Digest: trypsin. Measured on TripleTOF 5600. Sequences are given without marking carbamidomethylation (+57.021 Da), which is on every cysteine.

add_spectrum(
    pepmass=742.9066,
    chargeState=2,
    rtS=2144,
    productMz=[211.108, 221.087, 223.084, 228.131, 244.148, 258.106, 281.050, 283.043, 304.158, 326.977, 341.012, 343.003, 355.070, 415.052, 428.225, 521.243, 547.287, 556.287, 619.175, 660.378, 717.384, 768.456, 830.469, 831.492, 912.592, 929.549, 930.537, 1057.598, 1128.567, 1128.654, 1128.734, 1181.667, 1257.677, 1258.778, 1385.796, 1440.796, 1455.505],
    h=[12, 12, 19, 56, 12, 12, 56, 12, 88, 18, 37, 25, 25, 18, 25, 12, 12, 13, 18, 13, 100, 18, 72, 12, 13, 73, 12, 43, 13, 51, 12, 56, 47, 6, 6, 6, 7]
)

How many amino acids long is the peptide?
13 residues in total.

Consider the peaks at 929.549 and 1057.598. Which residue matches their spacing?
The step is 128.049; glutamine (Q) has residue mass 128.059 and matches it.

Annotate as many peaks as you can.
304.16: y2 +ER, 547.29: y4 +KD, 660.38: y5 +I, 717.38: y6 +G, 830.47: y7 +I, 929.55: y8 +V, 1057.60: y9 +Q, 1128.65: y10 +A, 1257.68: y11 +E, 228.13: b2 +VQ, 1181.67: b11, 211.11: b2-NH3, 258.11: int. QE

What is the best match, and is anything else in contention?
VQEAQVIGIKDER (prob. 0.99)

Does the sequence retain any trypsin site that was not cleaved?
The number of missed sites is 1: after K10.

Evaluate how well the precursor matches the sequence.
The calculated m/z is 742.9070, so the error is -0.5 ppm.

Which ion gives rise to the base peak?
Peak at m/z 717.384, assigned y6: the last 6 residues (GIKDER), charge 1+.